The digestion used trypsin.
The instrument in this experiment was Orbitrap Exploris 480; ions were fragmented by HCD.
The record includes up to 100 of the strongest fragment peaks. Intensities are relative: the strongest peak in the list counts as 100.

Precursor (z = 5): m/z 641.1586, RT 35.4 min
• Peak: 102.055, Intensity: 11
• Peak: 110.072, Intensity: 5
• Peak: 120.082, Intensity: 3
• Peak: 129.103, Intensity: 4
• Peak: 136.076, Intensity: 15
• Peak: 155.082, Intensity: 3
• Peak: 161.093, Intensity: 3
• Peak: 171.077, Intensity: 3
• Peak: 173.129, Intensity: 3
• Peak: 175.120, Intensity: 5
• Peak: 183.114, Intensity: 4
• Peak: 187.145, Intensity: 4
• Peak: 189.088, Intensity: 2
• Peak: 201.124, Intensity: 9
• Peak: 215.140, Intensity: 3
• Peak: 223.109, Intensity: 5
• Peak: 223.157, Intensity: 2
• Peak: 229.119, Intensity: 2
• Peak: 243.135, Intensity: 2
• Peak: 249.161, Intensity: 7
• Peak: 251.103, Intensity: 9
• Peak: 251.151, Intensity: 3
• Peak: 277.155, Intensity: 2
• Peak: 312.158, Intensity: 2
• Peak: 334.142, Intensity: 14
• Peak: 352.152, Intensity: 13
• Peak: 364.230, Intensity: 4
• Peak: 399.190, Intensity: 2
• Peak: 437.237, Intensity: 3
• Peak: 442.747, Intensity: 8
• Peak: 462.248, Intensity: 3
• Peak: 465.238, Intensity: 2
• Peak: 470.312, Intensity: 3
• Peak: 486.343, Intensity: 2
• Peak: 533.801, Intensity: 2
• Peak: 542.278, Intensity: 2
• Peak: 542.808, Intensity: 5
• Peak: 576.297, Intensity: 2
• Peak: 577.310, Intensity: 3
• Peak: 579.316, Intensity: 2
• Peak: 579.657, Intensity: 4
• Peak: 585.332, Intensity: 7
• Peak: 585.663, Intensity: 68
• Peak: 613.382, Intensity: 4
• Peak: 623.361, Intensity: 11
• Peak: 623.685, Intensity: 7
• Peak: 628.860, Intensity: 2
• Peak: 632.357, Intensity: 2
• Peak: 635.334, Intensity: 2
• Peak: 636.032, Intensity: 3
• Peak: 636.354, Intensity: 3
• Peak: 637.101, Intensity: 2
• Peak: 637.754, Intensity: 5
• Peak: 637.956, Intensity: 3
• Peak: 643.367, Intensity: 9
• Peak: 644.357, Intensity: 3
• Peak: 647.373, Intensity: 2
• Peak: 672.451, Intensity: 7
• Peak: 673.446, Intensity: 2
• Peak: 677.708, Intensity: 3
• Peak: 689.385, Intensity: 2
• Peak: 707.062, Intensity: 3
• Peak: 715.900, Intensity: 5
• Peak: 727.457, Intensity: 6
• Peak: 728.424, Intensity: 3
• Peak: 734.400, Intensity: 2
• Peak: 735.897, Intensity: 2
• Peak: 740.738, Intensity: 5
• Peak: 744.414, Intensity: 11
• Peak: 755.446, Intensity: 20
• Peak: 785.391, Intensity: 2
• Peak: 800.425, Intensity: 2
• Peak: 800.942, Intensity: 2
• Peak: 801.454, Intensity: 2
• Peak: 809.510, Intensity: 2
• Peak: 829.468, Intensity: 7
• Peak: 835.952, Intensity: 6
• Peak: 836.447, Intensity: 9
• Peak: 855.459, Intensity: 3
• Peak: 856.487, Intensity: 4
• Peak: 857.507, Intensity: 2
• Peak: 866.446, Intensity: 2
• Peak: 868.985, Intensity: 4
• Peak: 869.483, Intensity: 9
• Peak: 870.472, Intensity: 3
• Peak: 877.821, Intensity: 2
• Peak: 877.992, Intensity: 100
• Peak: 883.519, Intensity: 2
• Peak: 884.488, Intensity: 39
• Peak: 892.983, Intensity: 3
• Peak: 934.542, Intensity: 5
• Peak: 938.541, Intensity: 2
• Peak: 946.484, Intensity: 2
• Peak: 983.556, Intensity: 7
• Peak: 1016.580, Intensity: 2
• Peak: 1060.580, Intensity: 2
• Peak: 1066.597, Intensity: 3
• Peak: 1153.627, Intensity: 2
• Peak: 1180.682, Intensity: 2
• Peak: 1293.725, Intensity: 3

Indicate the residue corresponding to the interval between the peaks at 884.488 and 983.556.
A gap of 99.068 fits valine (V), residue mass 99.068.

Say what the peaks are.
175.120 is y1+ | 486.343 is y4+ | 672.451 is y6+ | 809.510 is y7+ | 938.541 is y8+ | 1066.597 is y9+ | 533.801 is y9++ | 1293.725 is y11+ | 647.373 is y11++ | 715.900 is y12++ | 744.414 is y13++ | 800.942 is y14++ | 829.468 is y15++ | 877.992 is y16++ | 585.663 is y16+++ | 934.542 is y17++ | 623.361 is y17+++ | 677.708 is y18+++ | 470.312 is b4+ | 585.332 is b5+ | 755.446 is b7+ | 884.488 is b8+ | 442.747 is b8++ | 983.556 is b9+ | 542.808 is b10++ | 735.897 is y13-NH3++ | 868.985 is y16-H2O++ | 869.483 is y16-NH3++ | 120.082 is b2-NH3++ | 1153.627 is b11-H2O+ | 577.310 is b11-H2O++ | 637.754 is precursor-NH3^5 | 155.082 is int PG | 161.093 is int TS-CO | 171.077 is int TS-H2O | 173.129 is int VT-CO | 183.114 is int VT-H2O | 187.145 is int LT-CO | 189.088 is int TS | 201.124 is int VT | 215.140 is int LT | 223.109 is int SY-CO | 229.119 is int EV | 243.135 is int IE | 249.161 is int YI-CO | 251.103 is int SY | 277.155 is int YI | 334.142 is int TSY-H2O | 352.152 is int TSY | 462.248 is int PGIGH | 465.238 is int TSYI | 576.297 is int PGIGHN | 102.055 is E immonium | 110.072 is H immonium | 136.076 is Y immonium | 637.956 is precursor-NH3^5 isotope

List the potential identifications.
1. VRLTN[+0.9840]GIEVTSYIPGIGHNLQEHSVVLVR (98%)

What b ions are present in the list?
b4, b5, b7, b8, b9 and b10.

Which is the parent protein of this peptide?
Small ribosomal subunit protein uS12 (rpsL, A0A6N7IMR3, Desulfofundulus thermobenzoicus), residues 55 to 83; the same sequence is also encoded elsewhere (other genes: 1).

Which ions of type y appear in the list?
y1, y4, y6, y7, y8, y9, y11, y12, y13, y14, y15, y16, y17 and y18.

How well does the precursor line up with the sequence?
Calculated m/z: 641.1534; error: +8.1 ppm.